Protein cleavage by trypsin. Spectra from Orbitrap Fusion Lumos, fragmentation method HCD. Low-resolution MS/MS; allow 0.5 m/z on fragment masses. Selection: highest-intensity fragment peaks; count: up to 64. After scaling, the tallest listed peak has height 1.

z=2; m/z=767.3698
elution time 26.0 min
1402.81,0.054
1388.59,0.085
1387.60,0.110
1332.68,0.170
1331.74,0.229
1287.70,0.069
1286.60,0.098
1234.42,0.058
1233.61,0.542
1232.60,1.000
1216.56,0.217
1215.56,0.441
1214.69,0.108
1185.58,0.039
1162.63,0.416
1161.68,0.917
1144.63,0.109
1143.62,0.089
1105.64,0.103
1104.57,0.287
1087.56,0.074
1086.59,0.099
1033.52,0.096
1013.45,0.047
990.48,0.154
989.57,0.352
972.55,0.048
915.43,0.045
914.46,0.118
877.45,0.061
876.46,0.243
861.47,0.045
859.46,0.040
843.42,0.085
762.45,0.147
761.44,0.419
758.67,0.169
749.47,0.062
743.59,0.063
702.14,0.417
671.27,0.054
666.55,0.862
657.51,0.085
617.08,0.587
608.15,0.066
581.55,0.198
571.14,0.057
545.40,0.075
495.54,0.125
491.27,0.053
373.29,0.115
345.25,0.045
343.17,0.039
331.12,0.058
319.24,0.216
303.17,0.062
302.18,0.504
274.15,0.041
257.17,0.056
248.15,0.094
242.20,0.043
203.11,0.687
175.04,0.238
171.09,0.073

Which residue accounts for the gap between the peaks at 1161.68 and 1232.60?
gap=70.92; residue=alanine (A); residue mass=71.04

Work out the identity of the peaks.
248.15: y_2 +TK; 319.24: y_3 +A; 491.27: y_5 +GD; 761.44: y_7 +NR; 876.46: y_8 +D; 989.57: y_9 +L; 495.54: y_9++; 1104.57: y_10 +D; 1161.68: y_11 +G; 581.55: y_11++; 1232.60: y_12 +A; 617.08: y_12++; 1331.74: y_13 +V; 666.55: y_13++; 1402.81: y_14 +A; 702.14: y_14++; 203.11: b_2 +MA; 302.18: b_3 +V; 373.29: b_4 +A; 545.40: b_6 +GD; 1215.56: b_12; 1286.60: b_13 +A; 1387.60: b_14 +T; 972.55: y_9-NH3; 1086.59: y_10-H2O; 1143.62: y_11-H2O; 1144.63: y_11-NH3; 1214.69: y_12-H2O; 657.51: y_13-H2O++; 175.04: a_2; 274.15: a_3; 345.25: a_4; 758.67: precursor-H2O++; 762.45: y_7 isotope; 877.45: y_8 isotope; 990.48: y_9 isotope; 1105.64: y_10 isotope; 1162.63: y_11 isotope; 1216.56: b_12 isotope; 1233.61: y_12 isotope; 1287.70: b_13 isotope; 1332.68: y_13 isotope; 1388.59: b_14 isotope

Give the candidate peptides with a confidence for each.
MAVAGDLDNRGDATK (99%)